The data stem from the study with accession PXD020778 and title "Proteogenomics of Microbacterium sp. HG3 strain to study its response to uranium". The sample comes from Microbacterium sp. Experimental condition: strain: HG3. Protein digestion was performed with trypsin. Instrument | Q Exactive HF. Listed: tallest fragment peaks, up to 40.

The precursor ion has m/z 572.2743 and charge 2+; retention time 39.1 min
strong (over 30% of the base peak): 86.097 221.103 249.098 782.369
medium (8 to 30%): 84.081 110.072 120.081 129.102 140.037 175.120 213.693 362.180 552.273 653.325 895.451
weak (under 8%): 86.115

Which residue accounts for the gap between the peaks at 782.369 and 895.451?
gap=113.082; residue=leucine or isoleucine (L/I); residue mass=113.084

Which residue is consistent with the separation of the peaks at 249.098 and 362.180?
The gap amounts to 113.082; the matching residue is leucine or isoleucine (L/I) at residue mass 113.084.

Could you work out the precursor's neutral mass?
M = (m/z − 1.00728) × 2 = 1142.534 Da.

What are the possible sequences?
(pyro)-QHLETFTER
P(correct): 0.99

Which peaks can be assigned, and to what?
imm(L/I) = 86.10; imm(H) = 110.07; imm(F) = 120.08; y1 = 175.12; a2 = 221.10; b2 = 249.10; b3 = 362.18; y4 = 552.27; y5 = 653.33; y6 = 782.37; y7 = 895.45

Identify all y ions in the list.
y1, y4, y5, y6 and y7.

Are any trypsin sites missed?
It has none.

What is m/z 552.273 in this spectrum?
The signal at m/z 552.273 corresponds to y4, namely the last 4 residues (FTER), charge 1+.